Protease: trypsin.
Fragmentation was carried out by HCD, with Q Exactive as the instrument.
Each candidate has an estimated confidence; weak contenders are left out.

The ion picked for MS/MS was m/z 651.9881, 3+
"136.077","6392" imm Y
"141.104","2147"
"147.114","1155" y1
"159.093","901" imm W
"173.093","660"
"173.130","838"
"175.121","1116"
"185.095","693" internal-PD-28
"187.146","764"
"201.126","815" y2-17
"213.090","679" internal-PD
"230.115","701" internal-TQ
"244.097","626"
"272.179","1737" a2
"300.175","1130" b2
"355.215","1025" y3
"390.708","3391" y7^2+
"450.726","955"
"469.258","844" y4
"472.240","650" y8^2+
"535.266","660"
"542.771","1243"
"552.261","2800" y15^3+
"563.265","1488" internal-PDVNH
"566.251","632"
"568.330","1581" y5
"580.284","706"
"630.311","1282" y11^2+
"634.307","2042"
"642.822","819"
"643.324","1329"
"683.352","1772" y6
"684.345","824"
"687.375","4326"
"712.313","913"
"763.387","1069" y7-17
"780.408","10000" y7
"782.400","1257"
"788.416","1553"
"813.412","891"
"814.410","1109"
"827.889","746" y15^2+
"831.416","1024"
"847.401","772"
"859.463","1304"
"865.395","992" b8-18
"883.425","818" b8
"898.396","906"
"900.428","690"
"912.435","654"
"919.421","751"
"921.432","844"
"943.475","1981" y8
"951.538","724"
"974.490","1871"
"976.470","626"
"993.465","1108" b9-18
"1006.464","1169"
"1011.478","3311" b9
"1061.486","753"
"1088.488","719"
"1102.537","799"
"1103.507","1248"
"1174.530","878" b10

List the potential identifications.
IWGNHSSTQYPDVNHAK, 0.99